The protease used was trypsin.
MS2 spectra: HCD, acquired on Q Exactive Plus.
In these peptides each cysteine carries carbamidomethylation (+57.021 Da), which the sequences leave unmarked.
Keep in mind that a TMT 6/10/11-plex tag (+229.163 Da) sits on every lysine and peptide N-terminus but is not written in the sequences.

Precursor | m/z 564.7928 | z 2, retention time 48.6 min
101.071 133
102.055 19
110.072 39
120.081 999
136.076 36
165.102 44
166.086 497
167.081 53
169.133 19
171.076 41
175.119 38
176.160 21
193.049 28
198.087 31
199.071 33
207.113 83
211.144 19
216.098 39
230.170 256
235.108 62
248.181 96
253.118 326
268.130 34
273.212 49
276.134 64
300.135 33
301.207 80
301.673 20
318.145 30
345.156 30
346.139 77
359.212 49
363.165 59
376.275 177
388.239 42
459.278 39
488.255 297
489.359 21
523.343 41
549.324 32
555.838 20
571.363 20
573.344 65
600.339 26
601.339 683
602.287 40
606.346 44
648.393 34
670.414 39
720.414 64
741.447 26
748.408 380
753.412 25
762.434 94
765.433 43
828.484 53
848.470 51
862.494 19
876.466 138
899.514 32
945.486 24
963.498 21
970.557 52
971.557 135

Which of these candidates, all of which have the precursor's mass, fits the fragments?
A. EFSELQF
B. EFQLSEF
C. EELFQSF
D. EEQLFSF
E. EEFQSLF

C, peptide EELFQSF. Matched b and y ions by option: 3 for A, 3 for B, 8 for C, 6 for D and 4 for E.

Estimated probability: 0.98
Ions assigned: 166.09 [y1] | 253.12 [y2] | 359.21 [b1] | 488.26 [b2] | 601.34 [b3] | 748.41 [b4] | 876.47 [b5] | 963.50 [b6] | 235.11 [y2-H2O] | 363.17 [y3-H2O] | 945.49 [b6-H2O] | 573.34 [a3] | 720.41 [a4] | 848.47 [a5] | 198.09 [internal QS-H2O] | 216.10 [internal QS] | 276.13 [internal FQ] | 101.07 [immonium Q] | 102.06 [immonium E] | 120.08 [immonium F] | 230.17 [intact tag]